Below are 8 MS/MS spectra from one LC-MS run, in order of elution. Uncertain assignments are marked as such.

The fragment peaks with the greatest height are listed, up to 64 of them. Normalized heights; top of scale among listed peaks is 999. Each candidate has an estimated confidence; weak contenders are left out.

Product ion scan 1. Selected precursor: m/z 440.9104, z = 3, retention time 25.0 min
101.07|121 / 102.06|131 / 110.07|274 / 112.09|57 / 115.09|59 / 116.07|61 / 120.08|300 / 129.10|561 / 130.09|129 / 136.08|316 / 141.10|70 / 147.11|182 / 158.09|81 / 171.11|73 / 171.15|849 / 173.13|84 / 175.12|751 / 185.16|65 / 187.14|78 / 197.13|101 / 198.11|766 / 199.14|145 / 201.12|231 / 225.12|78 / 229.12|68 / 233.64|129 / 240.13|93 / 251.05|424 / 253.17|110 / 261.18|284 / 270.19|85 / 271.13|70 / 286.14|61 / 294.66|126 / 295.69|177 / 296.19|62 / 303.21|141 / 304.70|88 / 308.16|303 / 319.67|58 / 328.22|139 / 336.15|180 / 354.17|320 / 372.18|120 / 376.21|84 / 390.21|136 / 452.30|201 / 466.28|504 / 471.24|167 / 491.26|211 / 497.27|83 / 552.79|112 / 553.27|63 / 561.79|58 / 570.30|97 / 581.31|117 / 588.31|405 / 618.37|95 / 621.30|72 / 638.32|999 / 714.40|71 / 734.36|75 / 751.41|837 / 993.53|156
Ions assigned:
175.12,y1 +R
303.21,y2 +K
466.28,y3 +Y
233.64,y3++
581.31,y4 +D
638.32,y5 +G
319.67,y5++
751.41,y6 +I
376.21,y6++
993.53,y7 +K[Glutaryl]
497.27,y7++
561.79,y8++ +E
199.14,b2 +VV
158.09,y1-NH3
621.30,y5-NH3
552.79,y8-H2O++
171.15,a2
171.11,int IG
201.12,int VE-CO
229.12,int VE
286.14,int IGD
354.17,int EK[Glutaryl]-H2O
372.18,int EK[Glutaryl]
471.24,int VEK[Glutaryl]
102.06,immonium E
112.09,immonium R-NH3
136.08,immonium Y
Assignment: VVEK[Glutaryl]IGDYKR
Probability correct: 90%
Chemical formula: C59H97N15O19
Monoisotopic mass: 1319.7085 Da
Precursor error: +0.6 ppm
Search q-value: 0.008
Protein's organism: Homo sapiens
Order taken from the database: none

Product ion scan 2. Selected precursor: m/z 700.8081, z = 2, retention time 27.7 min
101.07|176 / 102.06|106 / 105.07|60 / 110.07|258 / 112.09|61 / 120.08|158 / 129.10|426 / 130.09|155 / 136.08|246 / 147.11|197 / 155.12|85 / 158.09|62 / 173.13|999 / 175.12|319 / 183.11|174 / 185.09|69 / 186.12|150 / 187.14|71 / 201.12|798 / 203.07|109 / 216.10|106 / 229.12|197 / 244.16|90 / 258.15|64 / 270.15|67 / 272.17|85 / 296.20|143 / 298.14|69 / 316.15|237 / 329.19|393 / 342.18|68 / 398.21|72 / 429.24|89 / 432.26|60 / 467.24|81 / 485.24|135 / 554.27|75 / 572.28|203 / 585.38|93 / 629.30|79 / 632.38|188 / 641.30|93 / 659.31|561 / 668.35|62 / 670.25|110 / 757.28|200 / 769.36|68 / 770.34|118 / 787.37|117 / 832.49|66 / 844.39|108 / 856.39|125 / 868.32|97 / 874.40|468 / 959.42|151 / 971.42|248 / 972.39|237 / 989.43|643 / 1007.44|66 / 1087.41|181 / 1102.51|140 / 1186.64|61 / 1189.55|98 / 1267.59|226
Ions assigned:
175.12,y1 +R
272.17,y2 +P
329.19,y3 +G
670.25,y6 +SSS[Phospho]
757.28,y7 +S
972.39,y9 +SQ
1087.41,y10 +D
201.12,b2 +LS
429.24,b4 +ID
158.09,y1-NH3
398.21,y4-H3PO4
485.24,y5-H3PO4
572.28,y6-H3PO4
659.31,y7-H3PO4
787.37,y8-H3PO4
868.32,y8-NH3
874.40,y9-H3PO4
989.43,y10-H3PO4
1102.51,y11-H3PO4
1189.55,y12-H3PO4
183.11,b2-H2O
296.20,b3-H2O
173.13,a2
203.07,int DS
216.10,int SQ
229.12,int ID
298.14,int SID-H2O
316.15,int SID
101.07,immonium Q
112.09,immonium R-NH3
Assignment: LSIDSQSSSS[Phospho]GPR
Probability correct: 90%
Not ruled out: LSIDSQSSS[Phospho]SGPR, probability 5%
Chemical formula: C52H90N17O26P
Monoisotopic mass: 1399.5981 Da
Precursor error: +2.6 ppm
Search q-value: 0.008
Protein's organism: Homo sapiens
Order taken from the database: L1-S2, S5-Q6, S8-S10

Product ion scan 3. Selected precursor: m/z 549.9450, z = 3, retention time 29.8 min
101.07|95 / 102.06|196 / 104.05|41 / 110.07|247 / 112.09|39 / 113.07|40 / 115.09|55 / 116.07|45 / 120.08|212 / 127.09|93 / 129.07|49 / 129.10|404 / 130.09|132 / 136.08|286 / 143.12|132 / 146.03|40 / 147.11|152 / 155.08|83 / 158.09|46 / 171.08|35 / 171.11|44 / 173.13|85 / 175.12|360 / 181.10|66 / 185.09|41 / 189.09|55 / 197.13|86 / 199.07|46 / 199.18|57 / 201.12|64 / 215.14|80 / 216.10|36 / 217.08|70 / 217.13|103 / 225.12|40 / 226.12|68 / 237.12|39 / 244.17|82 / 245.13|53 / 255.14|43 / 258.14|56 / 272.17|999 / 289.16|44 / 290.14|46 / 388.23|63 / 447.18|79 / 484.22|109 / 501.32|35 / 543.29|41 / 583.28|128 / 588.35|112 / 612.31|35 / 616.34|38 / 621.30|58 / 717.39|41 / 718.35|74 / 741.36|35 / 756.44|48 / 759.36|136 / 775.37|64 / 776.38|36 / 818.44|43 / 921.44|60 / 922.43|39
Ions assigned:
175.12,y1 +R
272.17,y2 +P
621.30,y5 +FSD
718.35,y6 +P
775.37,y7 +G
543.29,b6
759.36,b8 +SE
158.09,y1-NH3
255.14,y2-NH3
612.31,b7-H2O
741.36,b8-H2O
216.10,int GAS
447.18,int PFSD
101.07,immonium Q
102.06,immonium E
112.09,immonium R-NH3
120.08,immonium F
Assignment: KSQAGASELGPFSDPR via the M+1 peak
Probability correct: 90%
Chemical formula: C70H111N21O25
Monoisotopic mass: 1645.8060 Da
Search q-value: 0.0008
Protein's organism: Homo sapiens
Order taken from the database: K1-A6, S7-E8, F12-D14

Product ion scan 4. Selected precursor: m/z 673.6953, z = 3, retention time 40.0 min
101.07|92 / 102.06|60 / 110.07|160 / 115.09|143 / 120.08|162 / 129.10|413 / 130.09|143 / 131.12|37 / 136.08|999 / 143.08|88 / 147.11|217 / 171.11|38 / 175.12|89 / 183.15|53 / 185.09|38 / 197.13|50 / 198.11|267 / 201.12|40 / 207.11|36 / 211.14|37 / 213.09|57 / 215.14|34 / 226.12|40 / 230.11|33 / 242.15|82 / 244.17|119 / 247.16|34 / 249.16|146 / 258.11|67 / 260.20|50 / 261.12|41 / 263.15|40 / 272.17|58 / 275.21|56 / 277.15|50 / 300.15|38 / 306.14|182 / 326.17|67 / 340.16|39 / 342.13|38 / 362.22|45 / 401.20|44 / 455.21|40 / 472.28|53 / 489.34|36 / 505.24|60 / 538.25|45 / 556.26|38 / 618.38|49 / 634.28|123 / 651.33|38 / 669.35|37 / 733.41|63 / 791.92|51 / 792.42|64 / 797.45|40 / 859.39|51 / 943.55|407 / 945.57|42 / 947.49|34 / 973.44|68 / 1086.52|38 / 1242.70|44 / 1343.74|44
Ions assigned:
147.11,y1 +K
275.21,y2 +K
489.34,y4 +TL
618.38,y5 +E
733.41,y6 +D
943.55,y8 +PL
472.28,y8++
1242.70,y10 +GK[Glutaryl]
1343.74,y11 +T
143.08,b2 +AA
306.14,b3 +Y
129.10,y1-H2O
130.09,y1-NH3
791.92,y13-H2O++
792.42,y13-NH3++
115.09,a2
183.15,int PL-CO
197.13,int TL-H2O
211.14,int PL
215.14,int TL
230.11,int QE-CO
242.15,int LQ
249.16,int YL-CO
258.11,int QE
277.15,int YL
300.15,int GK[Glutaryl]
326.17,int PLD
401.20,int TGK[Glutaryl]
455.21,int PLDE
556.26,int PLDET
669.35,int PLDETL
101.07,immonium Q
102.06,immonium E
136.08,immonium Y
Assignment: AAYLQETGK[Glutaryl]PLDETLKK
Probability correct: 85%
Chemical formula: C90H147N21O31
Monoisotopic mass: 2018.0572 Da
Precursor error: +3.4 ppm
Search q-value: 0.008
Protein's organism: Homo sapiens
Order taken from the database: L4-E6, G8-K9, P10-L11, T14-L15

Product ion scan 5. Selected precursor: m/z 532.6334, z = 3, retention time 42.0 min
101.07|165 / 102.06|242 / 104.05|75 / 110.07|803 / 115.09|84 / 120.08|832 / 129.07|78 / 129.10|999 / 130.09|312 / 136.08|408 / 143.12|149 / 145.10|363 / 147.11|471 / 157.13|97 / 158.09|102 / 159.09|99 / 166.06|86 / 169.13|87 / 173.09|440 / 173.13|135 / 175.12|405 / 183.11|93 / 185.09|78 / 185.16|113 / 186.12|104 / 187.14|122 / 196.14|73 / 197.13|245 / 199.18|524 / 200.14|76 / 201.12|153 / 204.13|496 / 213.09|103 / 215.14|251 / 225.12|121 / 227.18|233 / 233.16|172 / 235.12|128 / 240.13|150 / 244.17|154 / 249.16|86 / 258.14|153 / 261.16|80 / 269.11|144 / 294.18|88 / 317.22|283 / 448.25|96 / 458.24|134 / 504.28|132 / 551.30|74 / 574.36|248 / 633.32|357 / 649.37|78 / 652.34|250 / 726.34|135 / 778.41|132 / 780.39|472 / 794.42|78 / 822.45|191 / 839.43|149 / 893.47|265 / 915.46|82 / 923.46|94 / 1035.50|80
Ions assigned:
147.11,y1 +K
204.13,y2 +G
317.22,y3 +I
574.36,y6 +GSI
227.18,b2 +LL
794.42,b6
923.46,b7 +E
129.10,y1-H2O
130.09,y1-NH3
186.12,y2-H2O
199.18,a2
240.13,int GSI-H2O
258.14,int GSI
102.06,immonium E
104.05,immonium M
110.07,immonium H
Assignment: LLMHGK[Glutaryl]EVGSIIGK
Probability correct: 85%
Chemical formula: C71H122N18O21S
Monoisotopic mass: 1594.8753 Da
Precursor error: +1.9 ppm
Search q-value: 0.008
Order taken from the database: M3-K6, G9-I11

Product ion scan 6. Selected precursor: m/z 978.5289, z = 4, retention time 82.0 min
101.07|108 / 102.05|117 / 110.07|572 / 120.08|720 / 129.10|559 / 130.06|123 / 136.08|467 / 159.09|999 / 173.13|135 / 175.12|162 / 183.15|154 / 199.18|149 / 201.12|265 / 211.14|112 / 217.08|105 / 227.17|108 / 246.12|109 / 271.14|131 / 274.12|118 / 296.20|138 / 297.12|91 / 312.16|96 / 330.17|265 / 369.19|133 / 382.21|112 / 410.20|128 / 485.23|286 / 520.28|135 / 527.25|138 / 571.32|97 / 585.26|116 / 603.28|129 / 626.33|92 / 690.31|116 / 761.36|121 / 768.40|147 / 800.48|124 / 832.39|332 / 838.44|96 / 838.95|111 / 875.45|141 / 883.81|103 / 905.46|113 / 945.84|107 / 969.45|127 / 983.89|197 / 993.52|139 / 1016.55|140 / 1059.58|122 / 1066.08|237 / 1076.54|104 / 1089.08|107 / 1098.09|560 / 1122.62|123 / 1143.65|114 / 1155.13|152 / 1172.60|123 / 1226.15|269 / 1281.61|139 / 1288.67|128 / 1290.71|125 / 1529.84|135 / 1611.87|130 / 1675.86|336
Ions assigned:
175.12,y1 +R
690.31,y6
761.36,y7 +A
832.39,y8 +A
969.45,y9 +H
485.23,y9++
1281.61,y13
1675.86,y17
838.44,y17++
1098.09,y22++
883.81,y27+++
201.12,b2 +LS
603.28,b5 +WSE
768.40,y8-CH4SO
905.46,y9-CH4SO
1288.67,y14-CH4SO
1066.08,y22-CH4SO++
1089.08,y22-H2O++
369.19,b3-H2O
585.26,b5-H2O
1172.60,b10-NH3
173.13,a2
183.15,int LP-CO
199.18,int LL-CO
211.14,int LP
217.08,int SE
227.17,int LL
271.14,int AAQ
274.12,int SW
312.16,int SEL-H2O
330.17,int SEL
520.28,int PLHTA
101.07,immonium Q
102.05,immonium E
110.07,immonium H
120.08,immonium F
159.09,immonium W
838.95,y17++ iso1
Assignment: LSWSELFVLNAAQAALPLHTAPLLAAAGLHAAPM[Oxidation]AAER via the M+2 peak
Probability correct: 75%
Not ruled out: LSWSELFVLN[Deamidated]AAQAALPLHTAPLLAAAGLHAAPM[Oxidation]AAER via the M+1 peak, probability 5%
Protein's organism: Homo sapiens

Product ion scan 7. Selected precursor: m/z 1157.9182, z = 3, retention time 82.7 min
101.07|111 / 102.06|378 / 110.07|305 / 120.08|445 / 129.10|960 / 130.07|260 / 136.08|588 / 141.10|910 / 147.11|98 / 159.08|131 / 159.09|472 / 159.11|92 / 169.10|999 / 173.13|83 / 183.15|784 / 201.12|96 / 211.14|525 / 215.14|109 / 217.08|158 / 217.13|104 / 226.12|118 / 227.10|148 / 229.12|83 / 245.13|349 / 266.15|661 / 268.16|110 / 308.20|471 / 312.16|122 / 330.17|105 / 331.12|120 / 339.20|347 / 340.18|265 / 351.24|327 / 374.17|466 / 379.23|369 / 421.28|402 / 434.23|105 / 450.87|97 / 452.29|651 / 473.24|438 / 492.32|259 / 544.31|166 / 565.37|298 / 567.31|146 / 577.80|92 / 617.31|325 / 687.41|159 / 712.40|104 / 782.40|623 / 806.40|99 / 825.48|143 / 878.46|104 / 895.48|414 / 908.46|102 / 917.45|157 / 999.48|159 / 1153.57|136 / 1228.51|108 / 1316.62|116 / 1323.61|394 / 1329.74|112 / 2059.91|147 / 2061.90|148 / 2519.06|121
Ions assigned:
147.11,y1 +K
687.41,y6
917.45,y8 +DD
1153.57,y10 +HV
1316.62,y11 +Y
2059.91,y18
169.10,b2 +AP
266.15,b3 +P
379.23,b4 +I
492.32,b5 +I
712.40,b7 +GY
825.48,b8 +L
129.10,y1-H2O
201.12,y2-NH3
999.48,y9-NH3
141.10,a2
351.24,a4
308.20,int PPI
374.17,int PFE
421.28,int PPII
473.24,int PFEV
544.31,int PIIGY
102.06,immonium E
110.07,immonium H
120.08,immonium F
136.08,immonium Y
Assignment: APPIIGYLPFEVLGTSGYDYYHVDDLENLAK via the M+2 peak
Probability correct: 90%
Chemical formula: C163H237N35O49
Monoisotopic mass: 3468.7129 Da
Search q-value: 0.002
Protein's organism: Homo sapiens
Order taken from the database: A1-P2, G6-Y7, P9-L13, G14-Y20, H22-V23, L26-A30

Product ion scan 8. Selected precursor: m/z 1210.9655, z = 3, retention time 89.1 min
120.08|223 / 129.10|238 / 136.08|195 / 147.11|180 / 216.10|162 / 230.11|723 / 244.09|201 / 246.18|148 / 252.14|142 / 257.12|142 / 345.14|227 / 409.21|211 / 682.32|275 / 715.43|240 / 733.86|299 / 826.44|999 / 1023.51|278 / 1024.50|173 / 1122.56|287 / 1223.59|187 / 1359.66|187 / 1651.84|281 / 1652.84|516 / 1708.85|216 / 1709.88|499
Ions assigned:
147.11,y1 +K
246.18,y2 +V
715.43,y7
1651.84,y15
826.44,y15++
216.10,b2 +NT
682.32,b6
1023.51,b9 +IDL
1122.56,b10 +V
733.86,b13++ +TNE
129.10,y1-H2O
230.11,int TQ
244.09,int NE
252.14,int GPP
345.14,int TNE
409.21,int PPVD
1652.84,y15 iso1
Assignment: NTDTHLIDLVTNEIITQGPPVDWNDIAGLDLVK via the M+1 peak
Probability correct: 60%
Not ruled out: NTDTHLIDLVTNEIITQGPPVDWN[Deamidated]DIAGLDLVK, probability 30%
Protein's organism: Homo sapiens

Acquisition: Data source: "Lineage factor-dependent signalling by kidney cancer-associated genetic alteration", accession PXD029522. Species: Homo sapiens. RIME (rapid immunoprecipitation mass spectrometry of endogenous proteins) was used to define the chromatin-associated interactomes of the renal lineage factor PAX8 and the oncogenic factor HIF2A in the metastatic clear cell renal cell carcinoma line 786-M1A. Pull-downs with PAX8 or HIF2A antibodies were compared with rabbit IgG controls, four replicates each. Sample details: material: cells; health: clear cell renal cell carcinoma; treatment: anti-PAX8 pull-down. The digestion used trypsin. Mass spectrometer Q Exactive, fragmentation HCD.